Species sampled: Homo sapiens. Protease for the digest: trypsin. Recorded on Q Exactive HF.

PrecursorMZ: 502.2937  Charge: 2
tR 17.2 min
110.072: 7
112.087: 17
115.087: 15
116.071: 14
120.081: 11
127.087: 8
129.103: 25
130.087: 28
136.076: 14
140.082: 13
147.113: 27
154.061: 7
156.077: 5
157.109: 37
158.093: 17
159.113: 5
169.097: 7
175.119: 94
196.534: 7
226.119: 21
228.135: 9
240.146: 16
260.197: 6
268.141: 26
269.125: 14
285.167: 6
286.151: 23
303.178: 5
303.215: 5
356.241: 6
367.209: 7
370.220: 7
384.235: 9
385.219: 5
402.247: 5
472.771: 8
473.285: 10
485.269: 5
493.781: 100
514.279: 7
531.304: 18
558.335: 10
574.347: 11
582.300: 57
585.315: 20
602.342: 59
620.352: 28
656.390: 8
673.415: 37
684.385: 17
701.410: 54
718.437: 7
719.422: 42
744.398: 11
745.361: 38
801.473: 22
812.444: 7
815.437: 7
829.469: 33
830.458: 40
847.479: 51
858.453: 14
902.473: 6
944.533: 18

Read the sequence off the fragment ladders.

The neutral mass calculated from the precursor m/z 502.2937 and charge 2+ is 1002.573 Da.

y series, read from the C-terminus, starting from water plus a proton (19.018):
y1 175.119: +156.101 = R
y2 303.178: +128.059 = Q
y3 402.247: +99.069 = V
y4 473.285: +71.038 = A
y5 620.352: +147.067 = F
y6 719.422: +99.070 = V
y7 847.479: +128.057 = Q
Beyond the last y ion, up to the whole peptide (MH+): 156.10 = R

b ions in order from the N-terminus, measured from a proton (1.007):
b2 285.167: +284.160 = possibly Q + R
b3 384.235: +99.068 = V
b4 531.304: +147.069 = F
b5 602.342: +71.038 = A
b6 701.410: +99.068 = V
b7 829.469: +128.059 = Q
Step from the last b ion to MH+ less water: 156.10 = R

So the match is RQVFAVQR, and its mass works out to 1002.572 Da.

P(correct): 99%
Ions assigned:
493.781	prec-NH3 2+
175.119	y1
602.342	b5
701.410	b6
847.479	y7
719.422	y6
830.458	y7-NH3
673.415	a6
157.109	y1-H2O
829.469	b7
620.352	y5
268.141	b2-NH3
286.151	y2-NH3
801.473	a7
585.315	b5-NH3
531.304	b4
158.093	y1-NH3
112.087	imm R-NH3
684.385	b6-NH3
574.347	a5
120.081	imm F
473.285	y4
384.235	b3
228.135	QV internal
514.279	b4-NH3
367.209	b3-NH3
812.444	b7-NH3
356.241	a3
285.167	b2
402.247	y3
303.178	y2
385.219	y3-NH3